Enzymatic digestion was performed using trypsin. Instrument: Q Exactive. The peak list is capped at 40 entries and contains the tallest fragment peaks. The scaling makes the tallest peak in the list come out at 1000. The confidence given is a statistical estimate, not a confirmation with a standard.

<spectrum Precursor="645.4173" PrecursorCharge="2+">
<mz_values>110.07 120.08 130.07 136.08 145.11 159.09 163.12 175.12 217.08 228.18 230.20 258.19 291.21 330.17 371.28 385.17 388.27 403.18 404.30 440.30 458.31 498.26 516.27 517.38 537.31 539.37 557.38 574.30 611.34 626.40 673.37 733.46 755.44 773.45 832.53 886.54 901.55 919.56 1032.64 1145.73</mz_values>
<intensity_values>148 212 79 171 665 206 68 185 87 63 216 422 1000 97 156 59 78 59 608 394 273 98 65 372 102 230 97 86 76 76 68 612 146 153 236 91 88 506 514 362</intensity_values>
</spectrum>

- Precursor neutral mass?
  1288.820 Da, where the mass equals 2 times (m/z − 1.00728).

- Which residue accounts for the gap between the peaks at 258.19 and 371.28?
  The match is leucine or isoleucine (L/I): gap 113.09, residue mass 113.08.

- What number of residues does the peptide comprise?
  It has 9 residues.

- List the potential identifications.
  (+144.10)-ILSVSELLK(+144.10), probability 99%

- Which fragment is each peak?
  291.21 (y1) | 145.11 (intact tag) | 733.46 (y5) | 404.30 (y2) | 1032.64 (y8) | 919.56 (y7) | 258.19 (b1) | 440.30 (b3-H2O) | 517.38 (y3) | 458.31 (b3) | 832.53 (y6) | 539.37 (b4-H2O) | 230.20 (a1) | 371.28 (b2) | 773.45 (b6) | 755.44 (b6-H2O) | 330.17 (internal-SEL) | 557.38 (b4) | 886.54 (b7) | 901.55 (y7-H2O) | 217.08 (internal-SE) | 626.40 (b5-H2O) | 403.18 (internal-SVSE)

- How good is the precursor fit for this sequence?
  Calculation gives m/z 645.4178, hence an error of -0.7 ppm.

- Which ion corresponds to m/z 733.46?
  m/z 733.46 is labelled y5, which refers to the last 5 residues (SELLK), charge 1+.